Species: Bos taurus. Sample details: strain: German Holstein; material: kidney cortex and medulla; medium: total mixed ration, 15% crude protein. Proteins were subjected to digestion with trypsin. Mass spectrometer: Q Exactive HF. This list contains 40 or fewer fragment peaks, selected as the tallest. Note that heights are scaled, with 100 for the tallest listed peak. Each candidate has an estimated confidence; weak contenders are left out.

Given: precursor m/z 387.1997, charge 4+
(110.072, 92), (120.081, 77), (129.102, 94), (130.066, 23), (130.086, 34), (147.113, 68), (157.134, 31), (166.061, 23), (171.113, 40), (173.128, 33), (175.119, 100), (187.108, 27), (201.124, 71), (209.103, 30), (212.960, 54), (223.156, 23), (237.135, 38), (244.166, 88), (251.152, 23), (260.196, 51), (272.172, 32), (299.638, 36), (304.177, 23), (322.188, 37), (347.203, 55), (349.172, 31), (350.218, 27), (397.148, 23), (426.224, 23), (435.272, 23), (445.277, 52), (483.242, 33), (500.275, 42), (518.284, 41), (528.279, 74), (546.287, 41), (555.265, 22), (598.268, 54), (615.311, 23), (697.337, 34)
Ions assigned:
175.119  y1 +R
555.265  y4 +HQD
697.337  y6 +AA
349.172  y6^2
209.103  b2 +HA
322.188  b3 +L
435.272  b4 +L
304.177  b3-H2O
110.072  H immonium
Peptide: HALLEADVAAHQDR
Certainty: 0.90
Calculated mass: 1544.7696 Da | Precursor error: +0.1 ppm | Explained intensity: 22% | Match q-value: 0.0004 | Source protein: Spectrin alpha chain, non-erythrocytic 1 (SPTAN1, A0A3Q1N827) | Location: 720-733